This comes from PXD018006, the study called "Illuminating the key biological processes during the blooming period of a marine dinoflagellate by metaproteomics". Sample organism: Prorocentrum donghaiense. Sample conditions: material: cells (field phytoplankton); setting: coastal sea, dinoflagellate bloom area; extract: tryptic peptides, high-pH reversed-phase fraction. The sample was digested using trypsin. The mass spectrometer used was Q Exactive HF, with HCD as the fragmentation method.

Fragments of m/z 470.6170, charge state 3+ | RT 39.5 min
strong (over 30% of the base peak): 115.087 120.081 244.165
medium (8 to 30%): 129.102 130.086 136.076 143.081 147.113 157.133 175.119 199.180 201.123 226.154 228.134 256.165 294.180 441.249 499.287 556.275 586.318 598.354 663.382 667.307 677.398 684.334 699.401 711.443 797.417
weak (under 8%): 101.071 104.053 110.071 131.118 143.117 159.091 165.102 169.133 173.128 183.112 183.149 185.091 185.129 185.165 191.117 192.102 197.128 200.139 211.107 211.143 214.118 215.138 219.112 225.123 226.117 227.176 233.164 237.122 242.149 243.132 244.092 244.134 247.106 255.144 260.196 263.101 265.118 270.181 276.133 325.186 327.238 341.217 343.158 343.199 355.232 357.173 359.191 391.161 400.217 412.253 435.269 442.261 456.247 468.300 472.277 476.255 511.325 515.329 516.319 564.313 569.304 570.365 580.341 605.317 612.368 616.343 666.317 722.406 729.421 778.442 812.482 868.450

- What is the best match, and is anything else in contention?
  {"DKVVGVLLNLDPK": "99%"}

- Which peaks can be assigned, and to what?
  * 244.165 = y2
* 129.102 = y1-H2O
* 147.113 = y1
* 598.354 = b6
* 586.318 = y5
* 711.443 = b7
* 226.154 = y2-H2O
* 499.287 = b5
* 699.401 = y6
* 130.086 = y1-NH3
* 256.165 = internal VVG
* 442.261 = b4
* 343.199 = b3
* 325.186 = b3-H2O
* 359.191 = y3
* 472.277 = y4
* 355.232 = internal VVGV
* 343.158 = internal NLD
* 812.482 = y7
* 226.117 = b2-H2O
* 270.181 = internal GVL
* 456.247 = internal LNLD
* 327.238 = internal KVV
* 341.217 = internal LLN
* 580.341 = b6-H2O

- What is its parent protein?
  B30.2/SPRY domain-containing protein (PCOR1329_LOCUS41587, A0ABN9TRU7, Prorocentrum cordatum), residues 182 to 194.

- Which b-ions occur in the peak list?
  b3, b4, b5, b6 and b7.

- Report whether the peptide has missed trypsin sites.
  1, C-terminal to K2.